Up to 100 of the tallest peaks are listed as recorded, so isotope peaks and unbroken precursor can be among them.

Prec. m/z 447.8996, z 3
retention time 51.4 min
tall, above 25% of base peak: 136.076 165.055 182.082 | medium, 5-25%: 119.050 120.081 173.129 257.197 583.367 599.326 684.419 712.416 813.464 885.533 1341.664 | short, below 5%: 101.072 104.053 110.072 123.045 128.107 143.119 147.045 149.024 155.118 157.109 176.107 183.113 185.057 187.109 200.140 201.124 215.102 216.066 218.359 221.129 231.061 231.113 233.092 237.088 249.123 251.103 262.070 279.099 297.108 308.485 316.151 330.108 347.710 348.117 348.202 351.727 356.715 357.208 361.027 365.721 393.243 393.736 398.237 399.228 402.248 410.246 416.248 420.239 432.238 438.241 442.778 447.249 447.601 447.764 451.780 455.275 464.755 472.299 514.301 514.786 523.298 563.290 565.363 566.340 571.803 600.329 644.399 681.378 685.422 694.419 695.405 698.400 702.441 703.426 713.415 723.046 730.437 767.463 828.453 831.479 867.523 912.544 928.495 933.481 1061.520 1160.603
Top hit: QVRAKFTVDDY, 99%
Mods: none
Formula: C60H92N16O19
Calculated mass: 1340.6725 Da
Error: +3.4 ppm
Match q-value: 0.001
Taxon: Homo sapiens
Precursor neutral mass: 1340.677 Da
Order not fixed by the main ion series: Q1-A4, V8-D9
Ion assignments:
a1	101.072
imm F	120.081
imm Y	136.076
internal-TV-CO	173.129
y1	182.082
internal-TV-H2O	183.113
internal-VD-CO	187.109
a2	200.140
internal-TV	201.124
internal-VD	215.102
internal-FT-CO	221.129
internal-DD	231.061
internal-FT-H2O	231.113
internal-FT	249.123
y2-H2O	279.099
y2	297.108
internal-TVD	316.151
b6-H2O^2	356.715
b6-NH3^2	357.208
b6^2	365.721
b7^2	416.248
b4-NH3	438.241
b4	455.275
b9-NH3^2	514.786
b9^2	523.298
b5-H2O	565.363
b5-NH3	566.340
b10-H2O^2	571.803
b5	583.367
a6	702.441
b6-H2O	712.416
b6-H2O 13C	713.415
b6	730.437
b7-H2O	813.464
b7	831.479
b8-H2O	912.544
b10	1160.603

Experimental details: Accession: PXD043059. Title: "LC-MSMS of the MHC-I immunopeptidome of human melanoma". The sample was obtained from Homo sapiens. Sample details: extract: MHC class I immunoprecipitated peptides. The experiment did not involve protease digestion of the sample. Acquisition was done on orbitrap.